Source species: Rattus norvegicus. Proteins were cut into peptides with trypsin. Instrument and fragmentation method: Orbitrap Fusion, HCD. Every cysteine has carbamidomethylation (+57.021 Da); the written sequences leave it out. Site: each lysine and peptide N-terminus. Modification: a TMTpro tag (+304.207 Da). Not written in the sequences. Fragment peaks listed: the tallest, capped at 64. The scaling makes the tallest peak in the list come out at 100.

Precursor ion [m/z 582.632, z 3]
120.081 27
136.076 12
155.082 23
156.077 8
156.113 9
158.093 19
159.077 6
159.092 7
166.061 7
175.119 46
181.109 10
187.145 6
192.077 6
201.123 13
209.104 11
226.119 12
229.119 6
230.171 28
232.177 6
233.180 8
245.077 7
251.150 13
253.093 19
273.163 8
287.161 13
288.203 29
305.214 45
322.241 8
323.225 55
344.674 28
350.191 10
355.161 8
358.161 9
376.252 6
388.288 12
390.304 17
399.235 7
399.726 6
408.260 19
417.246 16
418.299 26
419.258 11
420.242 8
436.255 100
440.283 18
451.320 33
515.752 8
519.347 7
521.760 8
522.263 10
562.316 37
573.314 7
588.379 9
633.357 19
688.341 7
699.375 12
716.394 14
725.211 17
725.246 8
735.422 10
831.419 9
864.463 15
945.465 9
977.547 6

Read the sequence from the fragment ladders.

The precursor, m/z 582.632 with charge state 3+, has neutral mass 1744.874 Da.

y series, read from the C-terminus, beginning at water plus a proton (19.018):
y1 175.119: +156.101 = R
y2 288.203: +113.084 = L/I
y3 417.246: +129.043 = E
y? 716.394: +299.148 = a gap consistent with L/I + W
y? 831.419: +115.025 = D
y? 945.465: +114.046 = N
From: last y ion; to: whole peptide (MH+); difference: 800.42 = a stretch of undetermined residues

b ions in order from the N-terminus, measured from a proton (1.007):
b1 436.255: +435.248 = M with the terminal +304.21
b2 573.314: +137.059 = H
b3 688.341: +115.027 = D

From b 688.341, y 945.465 and the neutral mass: 113.08 = L/I

From these steps alone: MHDLND{299.148}ELR. L is written for L/I.

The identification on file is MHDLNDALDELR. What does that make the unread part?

- ALD: calculated 299.148, observed 299.148
Its calculated mass is 1744.874 Da, and the precursor gives 1744.874.

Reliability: confident, 99%
Fragment annotation:
ion	m/z
y1-NH3+	158.093
y1+	175.119
b2++	287.161
y2+	288.203
intact tag	305.214
b3++	344.674
y6-NH3++	350.191
int LDE	358.161
y3-H2O+	399.235
a1+	408.260
y3+	417.246
b1+	436.255
b6++	515.752
b2+	573.314
b3+	688.341
y6-NH3+	699.375
y6+	716.394
y7+	831.419
y8+	945.465